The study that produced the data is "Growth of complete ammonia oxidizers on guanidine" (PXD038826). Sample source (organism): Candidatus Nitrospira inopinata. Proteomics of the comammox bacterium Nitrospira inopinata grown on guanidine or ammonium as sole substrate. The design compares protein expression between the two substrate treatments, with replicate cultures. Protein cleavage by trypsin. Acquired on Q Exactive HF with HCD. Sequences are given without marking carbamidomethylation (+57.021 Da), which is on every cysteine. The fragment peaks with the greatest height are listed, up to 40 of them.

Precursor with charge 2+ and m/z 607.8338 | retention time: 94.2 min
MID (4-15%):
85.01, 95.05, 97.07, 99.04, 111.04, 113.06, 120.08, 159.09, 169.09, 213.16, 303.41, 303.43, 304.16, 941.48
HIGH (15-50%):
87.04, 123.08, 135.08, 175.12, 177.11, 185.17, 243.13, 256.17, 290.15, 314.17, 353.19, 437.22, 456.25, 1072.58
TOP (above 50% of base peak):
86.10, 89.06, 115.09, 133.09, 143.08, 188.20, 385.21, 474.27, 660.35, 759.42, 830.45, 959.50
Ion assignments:
- 175.12: y1 +R
- 304.16: y2 +E
- 474.27: y4 +GL
- 660.35: y5 +W
- 759.42: y6 +V
- 830.45: y7 +A
- 959.50: y8 +E
- 1072.58: y9 +I
- 143.08: b1 +[Carbamyl]-V
- 256.17: b2 +I
- 385.21: b3 +E
- 456.25: b4 +A
- 941.48: y8-H2O
- 115.09: a1
- 243.13: internal-IE
- 314.17: internal-IEA
- 86.10: immonium L/I
- 159.09: immonium W
Leading candidate: [Carbamyl]-VIEAVWGLER - 90%
Error: +6.2 ppm; Cleavages seen: 8 of 9; Neutral mass: 1213.653 Da